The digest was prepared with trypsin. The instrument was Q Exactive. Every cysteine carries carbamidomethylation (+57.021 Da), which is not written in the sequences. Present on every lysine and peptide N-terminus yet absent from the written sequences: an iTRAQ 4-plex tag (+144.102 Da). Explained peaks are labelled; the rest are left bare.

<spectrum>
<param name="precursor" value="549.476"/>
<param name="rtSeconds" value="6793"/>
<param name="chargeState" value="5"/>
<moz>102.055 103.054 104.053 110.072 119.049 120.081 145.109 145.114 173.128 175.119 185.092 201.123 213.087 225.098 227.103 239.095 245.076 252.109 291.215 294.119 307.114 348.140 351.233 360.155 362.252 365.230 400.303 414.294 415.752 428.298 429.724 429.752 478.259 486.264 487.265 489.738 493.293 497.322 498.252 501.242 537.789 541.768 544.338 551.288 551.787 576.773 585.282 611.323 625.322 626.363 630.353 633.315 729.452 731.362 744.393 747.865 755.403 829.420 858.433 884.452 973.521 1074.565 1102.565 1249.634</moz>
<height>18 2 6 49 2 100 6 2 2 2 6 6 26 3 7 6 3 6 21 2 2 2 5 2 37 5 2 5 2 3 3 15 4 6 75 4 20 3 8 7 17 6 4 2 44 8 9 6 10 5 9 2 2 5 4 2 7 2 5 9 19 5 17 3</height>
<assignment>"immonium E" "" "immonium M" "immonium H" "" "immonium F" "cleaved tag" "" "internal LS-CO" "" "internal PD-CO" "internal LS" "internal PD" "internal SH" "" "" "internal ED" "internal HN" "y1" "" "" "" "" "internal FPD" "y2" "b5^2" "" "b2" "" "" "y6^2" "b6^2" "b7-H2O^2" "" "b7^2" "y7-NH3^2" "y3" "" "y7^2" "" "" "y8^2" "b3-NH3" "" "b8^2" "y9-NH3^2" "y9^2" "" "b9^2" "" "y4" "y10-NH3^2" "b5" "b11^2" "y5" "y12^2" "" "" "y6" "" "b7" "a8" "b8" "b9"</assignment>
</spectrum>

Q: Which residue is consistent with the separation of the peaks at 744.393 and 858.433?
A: Difference 114.040, in line with asparagine (N) (residue mass 114.043).

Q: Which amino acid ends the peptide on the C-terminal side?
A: Lysine, symbol K.

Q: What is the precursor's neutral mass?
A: Using (m/z − 1.00728) × 5, the mass is 2742.344 Da.

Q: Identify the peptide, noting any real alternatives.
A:
#1 LRFPAEDEFPDLSSHNNHMAK (confident)

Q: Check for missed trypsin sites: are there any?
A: The chain stayed uncut after R2, which makes 1.